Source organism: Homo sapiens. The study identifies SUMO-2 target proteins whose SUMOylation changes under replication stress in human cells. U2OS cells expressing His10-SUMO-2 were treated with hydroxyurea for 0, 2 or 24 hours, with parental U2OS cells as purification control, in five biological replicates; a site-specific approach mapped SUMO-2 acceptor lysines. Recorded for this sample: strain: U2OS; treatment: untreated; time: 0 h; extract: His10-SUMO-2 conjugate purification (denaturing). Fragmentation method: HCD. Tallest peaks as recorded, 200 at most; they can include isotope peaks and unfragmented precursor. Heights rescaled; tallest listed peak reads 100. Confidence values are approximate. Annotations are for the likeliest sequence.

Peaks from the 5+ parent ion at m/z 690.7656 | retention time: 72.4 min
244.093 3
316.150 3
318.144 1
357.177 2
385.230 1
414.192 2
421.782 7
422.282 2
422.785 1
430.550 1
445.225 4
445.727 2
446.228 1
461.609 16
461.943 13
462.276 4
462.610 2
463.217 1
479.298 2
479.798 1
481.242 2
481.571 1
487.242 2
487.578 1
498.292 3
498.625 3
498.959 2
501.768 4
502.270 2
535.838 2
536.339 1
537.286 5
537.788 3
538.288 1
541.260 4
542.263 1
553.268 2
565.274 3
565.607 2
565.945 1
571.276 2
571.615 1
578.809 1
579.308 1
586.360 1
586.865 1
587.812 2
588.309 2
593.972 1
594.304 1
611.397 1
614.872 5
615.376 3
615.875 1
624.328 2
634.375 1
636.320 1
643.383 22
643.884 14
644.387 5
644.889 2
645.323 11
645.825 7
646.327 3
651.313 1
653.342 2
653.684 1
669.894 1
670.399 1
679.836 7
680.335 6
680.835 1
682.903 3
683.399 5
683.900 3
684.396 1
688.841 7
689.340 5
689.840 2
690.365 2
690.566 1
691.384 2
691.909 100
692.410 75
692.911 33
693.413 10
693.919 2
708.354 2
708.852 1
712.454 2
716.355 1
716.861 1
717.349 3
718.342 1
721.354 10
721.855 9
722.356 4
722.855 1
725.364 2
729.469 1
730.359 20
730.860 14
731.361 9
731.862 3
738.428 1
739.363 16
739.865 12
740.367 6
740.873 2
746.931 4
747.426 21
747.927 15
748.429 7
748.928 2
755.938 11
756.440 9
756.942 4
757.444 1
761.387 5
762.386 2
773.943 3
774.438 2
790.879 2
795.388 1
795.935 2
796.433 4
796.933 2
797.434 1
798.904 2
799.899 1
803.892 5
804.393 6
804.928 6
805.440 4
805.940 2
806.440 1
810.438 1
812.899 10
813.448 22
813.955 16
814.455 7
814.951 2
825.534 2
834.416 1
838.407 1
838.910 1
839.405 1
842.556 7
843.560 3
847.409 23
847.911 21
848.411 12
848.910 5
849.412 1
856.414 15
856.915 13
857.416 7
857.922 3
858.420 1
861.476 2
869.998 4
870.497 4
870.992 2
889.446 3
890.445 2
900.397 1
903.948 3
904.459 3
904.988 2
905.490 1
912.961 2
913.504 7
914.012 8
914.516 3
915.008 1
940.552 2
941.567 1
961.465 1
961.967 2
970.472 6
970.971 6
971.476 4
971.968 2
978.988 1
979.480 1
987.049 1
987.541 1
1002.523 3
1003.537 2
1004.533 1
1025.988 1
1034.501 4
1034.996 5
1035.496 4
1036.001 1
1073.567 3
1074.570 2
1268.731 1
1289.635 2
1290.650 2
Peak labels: internal DQ 244.093; internal SLD 316.150; internal LDQ 357.177; y3-17 385.230; b3 414.192; y7^2 421.782; y7^2 iso1 422.282; y7^2 iso2 422.785; b11^3 430.550; b7^2 445.225; b7^2 iso1 445.727; b7^2 iso2 446.228; y13^3 461.609; y13^3 iso1 461.943; y13^3 iso2 462.276; y13^3 iso3 462.610; internal FSLD 463.217; y8^2 479.298; y8^2 iso1 479.798; b8^2 501.768; b8^2 iso1 502.270; y9^2 535.838; y9^2 iso1 536.339; b9^2 537.286; b9^2 iso1 537.788; b9^2 iso2 538.288; internal PGGTLD 541.260; internal PGGTLD iso1 542.263; b15^3 571.276; b15^3 iso1 571.615; b10-18^2 578.809; b10-18^2 iso1 579.308; y10^2 586.360; y10^2 iso1 586.865; b10^2 587.812; b10^2 iso1 588.309; y5-17 611.397; y11^2 614.872; y11^2 iso1 615.376; y11^2 iso2 615.875; b5 624.328; y12-18^2 634.375; b11-18^2 636.320; y12^2 643.383; y12^2 iso1 643.884; y12^2 iso2 644.387; y12^2 iso3 644.889; b11^2 645.323; b11^2 iso1 645.825; b11^2 iso2 646.327; b12-18^2 679.836; b12-18^2 iso1 680.335; b12-18^2 iso2 680.835; y13-18^2 682.903; y13-17^2 683.399; y13-17^2 iso1 683.900; y13-17^2 iso2 684.396; b12^2 688.841; b12^2 iso1 689.340; b12^2 iso2 689.840; y6 729.469; b13-18^2 730.359; b13-18^2 iso1 730.860; b13-18^2 iso2 731.361; b13-18^2 iso3 731.862; b13^2 739.363; b13^2 iso1 739.865; b13^2 iso2 740.367; b13^2 iso3 740.873; y14-18^2 746.931; y14-17^2 747.426; y14-17^2 iso1 747.927; y14-17^2 iso2 748.429; y14-17^2 iso3 748.928; y14^2 755.938; y14^2 iso1 756.440; y14^2 iso2 756.942; y14^2 iso3 757.444; b6 761.387; b6 iso1 762.386; b14-18^2 803.892; b14-17^2 804.393; b14^2 812.899; y15^2 813.448; y15^2 iso1 813.955; y15^2 iso2 814.455; y15^2 iso3 814.951; y7-17 825.534; y7 842.556; y7 iso1 843.560; b15-18^2 847.409; b15-18^2 iso1 847.911; b15-18^2 iso2 848.411; b15-18^2 iso3 848.910; b15^2 856.414; b15^2 iso1 856.915; b15^2 iso2 857.416; b15^2 iso3 857.922; y16-17^2 861.476; y16^2 869.998; y16^2 iso1 870.497; y16^2 iso2 870.992; b7 889.446; b7 iso1 890.445; b16-18^2 903.948; y17-17^2 904.988; y17-17^2 iso1 905.490; b16^2 912.961; y17^2 913.504; y17^2 iso1 914.012; y17^2 iso2 914.516; y8-17 940.552; b17-18^2 961.465; b17-18^2 iso1 961.967; b17^2 970.472; b17^2 iso1 970.971; b17^2 iso2 971.476; y18^2 987.049; b8 1002.523; b18-17^2 1025.988; b18^2 1034.501; b18^2 iso1 1034.996; b18^2 iso2 1035.496; b18^2 iso3 1036.001; b9 1073.567; b9 iso1 1074.570; y12-17 1268.731; b11 1289.635
Putative peptide: PC(cam)RPLHQLATDSTFSLDQPGGTLDLTLIRAR (almost certain)
Mods: carbamidomethylation on C2
Chemical formula: C149H245N45O47S
Monoisotopic mass: 3448.7885 Da
From protein: Transcription intermediary factor 1-beta (TRIM28, Q13263)
Taxon: Homo sapiens
Precursor neutral mass: 3448.792 Da